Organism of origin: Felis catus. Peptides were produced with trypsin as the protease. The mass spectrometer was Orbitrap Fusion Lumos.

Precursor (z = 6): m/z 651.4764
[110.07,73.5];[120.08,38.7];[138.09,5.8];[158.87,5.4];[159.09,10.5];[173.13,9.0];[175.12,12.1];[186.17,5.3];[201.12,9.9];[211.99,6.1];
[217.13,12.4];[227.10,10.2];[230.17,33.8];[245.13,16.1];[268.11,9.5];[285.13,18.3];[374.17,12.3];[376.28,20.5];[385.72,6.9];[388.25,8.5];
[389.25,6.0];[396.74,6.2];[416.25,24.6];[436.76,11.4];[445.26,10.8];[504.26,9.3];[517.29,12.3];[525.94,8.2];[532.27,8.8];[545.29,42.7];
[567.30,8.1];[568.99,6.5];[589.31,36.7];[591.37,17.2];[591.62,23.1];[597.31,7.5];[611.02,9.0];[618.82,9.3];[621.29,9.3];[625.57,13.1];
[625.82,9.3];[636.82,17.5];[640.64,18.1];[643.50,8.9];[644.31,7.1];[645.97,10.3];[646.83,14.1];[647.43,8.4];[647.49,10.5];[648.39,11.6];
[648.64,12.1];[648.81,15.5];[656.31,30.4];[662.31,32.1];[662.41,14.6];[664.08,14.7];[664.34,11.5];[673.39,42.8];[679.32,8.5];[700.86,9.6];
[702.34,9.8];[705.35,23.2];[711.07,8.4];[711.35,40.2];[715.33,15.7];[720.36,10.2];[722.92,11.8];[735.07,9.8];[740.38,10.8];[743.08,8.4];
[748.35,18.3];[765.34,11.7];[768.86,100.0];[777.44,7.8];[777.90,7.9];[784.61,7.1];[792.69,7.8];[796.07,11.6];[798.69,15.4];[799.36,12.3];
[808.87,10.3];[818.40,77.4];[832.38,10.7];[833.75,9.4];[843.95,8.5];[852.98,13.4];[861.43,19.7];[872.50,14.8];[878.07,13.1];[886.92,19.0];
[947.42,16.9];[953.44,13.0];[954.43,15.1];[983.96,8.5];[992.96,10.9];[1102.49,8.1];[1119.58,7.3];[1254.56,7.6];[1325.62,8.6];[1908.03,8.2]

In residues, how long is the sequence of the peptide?
Its length is 30 residues.

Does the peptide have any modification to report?
Yes, specifically a TMT 6/10/11-plex tag on K3.

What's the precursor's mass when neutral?
Using (m/z − 1.00728) × 6, the mass is 3902.815 Da.

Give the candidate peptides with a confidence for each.
WEK(tmt)PFEPEHTTEEDFHVDEDTTVRVPMMSR
Reliability: confident, 99%

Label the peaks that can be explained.
y1 at 175.12 | y5 at 621.29 | y6 at 720.36 | y10++ at 589.31 | y11++ at 646.83 | y12++ at 711.35 | y13++ at 768.86 | y14++ at 818.40 | y15++ at 886.92 | y15+++ at 591.62 | y16+++ at 640.64 | y20+++ at 798.69 | y21+++ at 832.38 | y22+++ at 878.07 | b3 at 673.39 | b8++ at 636.82 | b9++ at 705.35 | b10+++ at 504.26 | b14++ at 992.96 | b14+++ at 662.31 | y6-H2O at 702.34 | b14-H2O++ at 983.96 | precursor-NH3^6 at 648.64 | internal TV-CO at 173.13 | internal TV at 201.12 | internal PF-CO at 217.13 | internal EP at 227.10 | internal PF at 245.13 | internal FH at 285.13 | internal PFE at 374.17 | immonium H at 110.07 | immonium F at 120.08 | immonium W at 159.09 | whole tag at 230.17 | precursor-NH3^6 isotope at 648.81

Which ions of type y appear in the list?
y1, y5, y6, y10, y11, y12, y13, y14, y15, y16, y20, y21 and y22.

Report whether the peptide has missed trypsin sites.
No cut occurred after R24, so the count is 1.

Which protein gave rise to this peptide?
Serpin domain-containing protein (SERPINA4, A0ABI7Y024), residues 285 to 314.

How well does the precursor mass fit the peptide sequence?
Referenced to the computed m/z of 651.4753, the error is +1.7 ppm.